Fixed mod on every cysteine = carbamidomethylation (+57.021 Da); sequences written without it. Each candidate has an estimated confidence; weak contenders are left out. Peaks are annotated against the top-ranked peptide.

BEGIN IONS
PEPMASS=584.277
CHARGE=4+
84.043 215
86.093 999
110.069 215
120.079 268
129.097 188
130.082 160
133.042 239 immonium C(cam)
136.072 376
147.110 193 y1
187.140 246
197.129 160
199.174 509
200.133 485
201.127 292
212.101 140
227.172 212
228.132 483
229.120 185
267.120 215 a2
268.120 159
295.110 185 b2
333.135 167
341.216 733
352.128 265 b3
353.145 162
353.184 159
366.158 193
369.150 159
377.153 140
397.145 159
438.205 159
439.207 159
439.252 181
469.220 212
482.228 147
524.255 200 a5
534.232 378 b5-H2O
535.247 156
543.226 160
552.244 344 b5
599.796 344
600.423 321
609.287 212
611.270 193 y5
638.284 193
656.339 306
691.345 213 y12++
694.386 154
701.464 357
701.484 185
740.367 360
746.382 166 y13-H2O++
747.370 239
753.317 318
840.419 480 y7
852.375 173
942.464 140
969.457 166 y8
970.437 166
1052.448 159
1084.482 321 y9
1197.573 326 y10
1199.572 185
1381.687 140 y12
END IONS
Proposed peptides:
1. MYGISLCQAILDETKGDYEK (prob. 0.99)
Modified residues: only the fixed ones
Bonds covered: 10 of 19
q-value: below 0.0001
Residues the ladder does not order: M1-Y2, I4-S5, L6-Q8, A9-I10, T14-K15, G16-E19

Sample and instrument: Sample from Homo sapiens. Tryptic digest of 4 µg cell lysate injected directly on a 2 m, 100 µm i.d. monolithic silica C18 capillary column; 8 h gradient at 500 nL/min; TripleTOF 5600; UniProt search, 1% FDR. Protease: trypsin. MS/MS acquired on TripleTOF 5600.